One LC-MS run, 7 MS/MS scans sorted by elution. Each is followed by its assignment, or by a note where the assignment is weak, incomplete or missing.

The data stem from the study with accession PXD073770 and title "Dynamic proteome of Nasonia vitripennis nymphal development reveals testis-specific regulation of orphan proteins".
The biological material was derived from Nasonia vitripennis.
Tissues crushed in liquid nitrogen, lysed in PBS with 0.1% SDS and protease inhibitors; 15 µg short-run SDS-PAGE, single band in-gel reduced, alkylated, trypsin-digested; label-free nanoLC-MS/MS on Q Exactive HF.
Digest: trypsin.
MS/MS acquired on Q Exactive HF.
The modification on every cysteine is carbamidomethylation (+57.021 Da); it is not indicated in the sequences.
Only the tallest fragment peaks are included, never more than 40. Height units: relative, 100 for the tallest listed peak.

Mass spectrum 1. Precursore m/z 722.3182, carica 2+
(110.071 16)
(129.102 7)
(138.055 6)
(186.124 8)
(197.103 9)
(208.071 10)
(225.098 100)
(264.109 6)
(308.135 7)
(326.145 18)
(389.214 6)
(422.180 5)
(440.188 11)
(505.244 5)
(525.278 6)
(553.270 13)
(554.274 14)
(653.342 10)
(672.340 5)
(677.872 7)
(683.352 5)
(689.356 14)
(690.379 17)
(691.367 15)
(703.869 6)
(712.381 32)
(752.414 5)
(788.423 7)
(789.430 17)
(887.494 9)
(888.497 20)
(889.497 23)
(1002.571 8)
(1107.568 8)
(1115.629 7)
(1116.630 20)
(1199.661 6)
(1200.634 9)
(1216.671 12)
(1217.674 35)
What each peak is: b2 +HS 225.098; b4 +QS 440.188; b4-H2O 422.180; a2 197.103; Imm-H 110.071
Top hit: HSQSQSVPECER (0.60)

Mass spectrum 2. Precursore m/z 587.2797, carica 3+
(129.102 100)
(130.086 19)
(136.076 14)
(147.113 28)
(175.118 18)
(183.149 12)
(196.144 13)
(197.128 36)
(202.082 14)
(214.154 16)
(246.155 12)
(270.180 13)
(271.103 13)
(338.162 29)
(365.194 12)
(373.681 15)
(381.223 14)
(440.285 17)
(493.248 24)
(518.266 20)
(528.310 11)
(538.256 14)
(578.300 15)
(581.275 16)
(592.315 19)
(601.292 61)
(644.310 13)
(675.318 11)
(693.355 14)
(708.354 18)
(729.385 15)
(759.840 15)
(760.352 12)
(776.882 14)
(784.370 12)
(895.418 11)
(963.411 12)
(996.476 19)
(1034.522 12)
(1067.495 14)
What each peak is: y1 +K 147.113; y5 592.315; y6 +T 693.355; y8 +DS 895.418; y9 +T 996.476; y14(2+) 759.840; b10 1067.495; y1-H2O 129.102; y1-NH3 130.086; y5-CH4SO 528.310; b5-H2O 538.256; b6-H2O 675.318; b6-H2O(2+) 338.162; b7-H2O(2+) 373.681; b9-NH3 963.411; a2 214.154; p-H2O(3+) 581.275
Top hit: QLANEHATDSTNAM[Oxidation]IK (0.90)
Molecular formula: C71H118N22O28S
Explained intensity: 48%
From protein: Protein BCCIP homolog (116417824, A0A7M7G3T7)
Residues: 141-156

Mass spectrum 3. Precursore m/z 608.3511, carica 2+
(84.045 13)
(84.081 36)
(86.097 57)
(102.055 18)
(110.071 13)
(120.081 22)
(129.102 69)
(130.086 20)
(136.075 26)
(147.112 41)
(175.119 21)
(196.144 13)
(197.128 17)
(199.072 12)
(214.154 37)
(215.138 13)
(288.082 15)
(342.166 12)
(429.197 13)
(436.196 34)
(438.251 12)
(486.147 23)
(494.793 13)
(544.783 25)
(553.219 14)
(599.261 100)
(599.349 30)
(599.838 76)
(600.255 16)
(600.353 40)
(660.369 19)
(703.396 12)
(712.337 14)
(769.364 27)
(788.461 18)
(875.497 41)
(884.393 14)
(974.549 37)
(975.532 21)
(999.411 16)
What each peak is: y1 +K 147.112; y6 703.396; y9 +SAL 974.549; y1-H2O 129.102; y1-NH3 130.086; a2 214.154; p-H2O(2+) 599.349; p-NH3(2+) 599.838; internal-AEVE 429.197; Imm-E-H2O 84.045; Imm-K-NH3 84.081; Imm-L/I 86.097; Imm-E 102.055
Top hit: QISALKAEVEK (0.90)
Molecular formula: C53H94N14O18
Explained intensity: 43%

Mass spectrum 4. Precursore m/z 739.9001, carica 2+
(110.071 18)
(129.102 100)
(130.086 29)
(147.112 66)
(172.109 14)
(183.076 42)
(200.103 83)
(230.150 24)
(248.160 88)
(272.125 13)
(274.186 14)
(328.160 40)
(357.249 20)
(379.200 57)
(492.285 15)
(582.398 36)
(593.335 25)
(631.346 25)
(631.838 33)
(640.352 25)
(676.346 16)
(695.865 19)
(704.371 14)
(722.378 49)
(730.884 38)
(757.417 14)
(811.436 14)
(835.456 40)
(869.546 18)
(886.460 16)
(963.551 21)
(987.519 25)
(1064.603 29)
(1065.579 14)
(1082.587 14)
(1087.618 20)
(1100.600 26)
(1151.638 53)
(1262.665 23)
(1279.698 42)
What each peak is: y1 +K 147.112; y2 +T 248.160; y3 +M 379.200; y4 +I 492.285; y5 +T 593.335; y6 +E 722.378; y7 +L 835.456; y8 +K 963.551; y9 +T 1064.603; y10 +S 1151.638; y11 +Q 1279.698; y11(2+) 640.352; y12(2+) +Q 704.371; b2 +AQ 200.103; b3 +Q 328.160; b7 757.417; b8 +E 886.460; b9 +T 987.519; b10 +I 1100.600; y1-H2O 129.102; y1-NH3 130.086; y2-H2O 230.150; y11-NH3 1262.665; y11-H2O(2+) 631.346; y11-NH3(2+) 631.838; y12-NH3(2+) 695.865; b2-NH3 183.076; b10-H2O 1082.587; a2 172.109; p-H2O(2+) 730.884
Top hit: AQQSTKLETIMTK (0.99)
Molecular formula: C62H111N17O22S
Explained intensity: 86%
From protein: Inosine-5'-monophosphate dehydrogenase (A0A7M7T9R4)
Residues: 175-187
Likely also present: TSTTSMTSVPKPLK, charge 2, m/z 739.40; its peaks: y3 357.249; y5 582.398; y8 869.546; y10 1087.618

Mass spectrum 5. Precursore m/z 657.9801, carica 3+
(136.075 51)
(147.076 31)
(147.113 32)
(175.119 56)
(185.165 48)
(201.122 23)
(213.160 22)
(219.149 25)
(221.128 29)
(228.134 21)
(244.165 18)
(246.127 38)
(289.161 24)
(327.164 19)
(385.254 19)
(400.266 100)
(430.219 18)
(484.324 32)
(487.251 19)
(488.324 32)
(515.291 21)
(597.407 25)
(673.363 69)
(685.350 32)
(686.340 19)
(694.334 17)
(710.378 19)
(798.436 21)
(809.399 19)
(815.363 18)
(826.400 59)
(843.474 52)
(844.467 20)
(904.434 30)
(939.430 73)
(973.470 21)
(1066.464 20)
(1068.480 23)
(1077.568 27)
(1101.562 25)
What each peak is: y1 +R 175.119; y3 +PK 400.266; y4 +D 515.291; y6 +SA 673.363; y8 +GL 843.474; y10 +SF 1077.568; y12(2+) +YM[Oxidation] 694.334; a2 201.122; Imm-Y 136.075
Top hit: LDNNQYM[Oxidation]SFGLSADPKR (0.90)
Molecular formula: C84H130N24O29S
Explained intensity: 33%
From protein: Protein Skeletor (A0A7M7QIP1)
Residues: 310-326

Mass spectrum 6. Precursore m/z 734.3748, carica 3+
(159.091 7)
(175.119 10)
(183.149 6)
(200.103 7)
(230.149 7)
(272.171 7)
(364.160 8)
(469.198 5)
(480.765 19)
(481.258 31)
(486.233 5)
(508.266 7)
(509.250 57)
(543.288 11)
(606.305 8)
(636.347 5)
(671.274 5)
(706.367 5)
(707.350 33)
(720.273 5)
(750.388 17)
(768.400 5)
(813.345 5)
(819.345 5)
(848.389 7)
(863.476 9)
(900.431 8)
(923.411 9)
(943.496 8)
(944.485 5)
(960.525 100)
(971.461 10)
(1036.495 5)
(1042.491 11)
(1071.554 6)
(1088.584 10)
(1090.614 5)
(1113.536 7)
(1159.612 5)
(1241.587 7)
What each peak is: y1 +R 175.119; y5 636.347; y6 +N 750.388; y7 +L 863.476; y8 +P 960.525; y8(2+) 480.765; y9 +Q 1088.584; y10 +A 1159.612; b2 +TK 230.149; b8 900.431; b9 +A 971.461; b9(2+) 486.233; b10 +A 1042.491; b11 +A 1113.536; b12 +Q 1241.587; y8-NH3 943.496; y9-NH3 1071.554; internal-AQ 200.103
Top hit: TKPDQQMAAAAQPLNNFTVR (0.99)
Molecular formula: C94H153N29O30S
Explained intensity: 51%
From protein: non-specific serine/threonine protein kinase (100122383, A0A7M7GFK0)
Residues: 51-70

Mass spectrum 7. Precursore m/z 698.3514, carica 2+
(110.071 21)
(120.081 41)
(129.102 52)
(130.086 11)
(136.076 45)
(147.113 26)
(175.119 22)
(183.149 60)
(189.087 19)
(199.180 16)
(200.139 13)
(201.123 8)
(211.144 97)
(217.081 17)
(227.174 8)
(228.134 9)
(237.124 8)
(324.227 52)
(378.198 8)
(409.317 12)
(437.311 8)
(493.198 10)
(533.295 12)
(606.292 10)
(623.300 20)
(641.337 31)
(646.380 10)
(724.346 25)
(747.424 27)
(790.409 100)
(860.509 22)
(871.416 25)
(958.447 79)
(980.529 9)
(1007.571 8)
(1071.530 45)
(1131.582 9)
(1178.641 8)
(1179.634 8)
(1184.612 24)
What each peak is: y1 +R 175.119; y6 790.409; y9 +NNI 1131.582; b4 493.198; b5 +I 606.292; a2 237.124; Imm-F 120.081; Imm-Y 136.076
Top hit: YTNNIPEIFER (0.90)
Molecular formula: C63H94N16O20
Explained intensity: 24%
From protein: NAD(+) kinase (100119584, A0A7M7LUD0)
Residues: 168-178
Likely also present: IPLISFTGSTSSGK, charge 2, m/z 697.88; its peaks: y1 147.113; b2 211.144; b3 324.227; y4 378.198; b4 437.311; y7 623.300; y8 724.346; y9 871.416; y10 958.447; y11 1071.530; y12 1184.612